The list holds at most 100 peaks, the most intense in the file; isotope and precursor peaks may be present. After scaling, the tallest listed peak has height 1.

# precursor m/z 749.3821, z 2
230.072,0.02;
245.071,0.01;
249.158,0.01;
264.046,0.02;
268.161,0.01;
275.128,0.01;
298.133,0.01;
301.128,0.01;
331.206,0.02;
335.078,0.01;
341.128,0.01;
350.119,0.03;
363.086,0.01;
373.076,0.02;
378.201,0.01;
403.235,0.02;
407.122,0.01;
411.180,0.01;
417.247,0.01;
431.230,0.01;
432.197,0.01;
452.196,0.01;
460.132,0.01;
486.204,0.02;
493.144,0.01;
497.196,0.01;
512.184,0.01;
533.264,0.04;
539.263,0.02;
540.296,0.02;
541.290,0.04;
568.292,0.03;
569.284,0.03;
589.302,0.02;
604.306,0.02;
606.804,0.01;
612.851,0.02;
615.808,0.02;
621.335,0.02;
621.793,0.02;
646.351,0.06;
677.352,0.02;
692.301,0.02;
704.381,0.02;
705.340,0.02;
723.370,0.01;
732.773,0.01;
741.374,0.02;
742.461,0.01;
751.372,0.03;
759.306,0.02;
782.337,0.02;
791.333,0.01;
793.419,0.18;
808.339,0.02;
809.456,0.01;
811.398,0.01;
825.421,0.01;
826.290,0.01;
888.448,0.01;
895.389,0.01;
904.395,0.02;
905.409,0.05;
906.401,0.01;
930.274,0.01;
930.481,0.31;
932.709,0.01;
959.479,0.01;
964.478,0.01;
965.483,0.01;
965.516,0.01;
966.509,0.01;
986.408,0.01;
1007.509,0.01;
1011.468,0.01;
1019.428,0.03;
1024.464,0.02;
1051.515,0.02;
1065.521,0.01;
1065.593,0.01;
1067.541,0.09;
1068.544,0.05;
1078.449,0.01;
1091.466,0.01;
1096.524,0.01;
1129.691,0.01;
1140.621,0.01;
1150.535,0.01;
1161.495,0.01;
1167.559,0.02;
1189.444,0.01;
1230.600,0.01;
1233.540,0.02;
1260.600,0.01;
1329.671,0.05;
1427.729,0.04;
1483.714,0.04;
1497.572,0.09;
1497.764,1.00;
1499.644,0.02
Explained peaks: b3 at 268.16; y3 at 331.21; a4 at 403.24; b4 at 431.23; y5 at 533.26; a5 at 540.30; b5 at 568.29; y10-H2O^2 at 606.80; y10^2 at 615.81; y6 at 646.35; a6 at 677.35; b6 at 705.34; y7 at 793.42; y8 at 930.48; y9 at 1067.54; y9+i at 1068.54; b10 at 1167.56; y10 at 1230.60; y11 at 1329.67; parent at 1497.76
Candidates, best first:
1. [+26.0157]-AAVYHHFISDGVR, likely, 80%

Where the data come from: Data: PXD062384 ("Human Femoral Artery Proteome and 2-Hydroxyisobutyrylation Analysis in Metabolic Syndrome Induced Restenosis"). This one is from Homo sapiens. Enzyme used for proteolysis: trypsin. Acquired on timsTOF Pro. These are deconvoluted peaks, so an ion of higher charge, the precursor included, can appear at its 1+ m/z.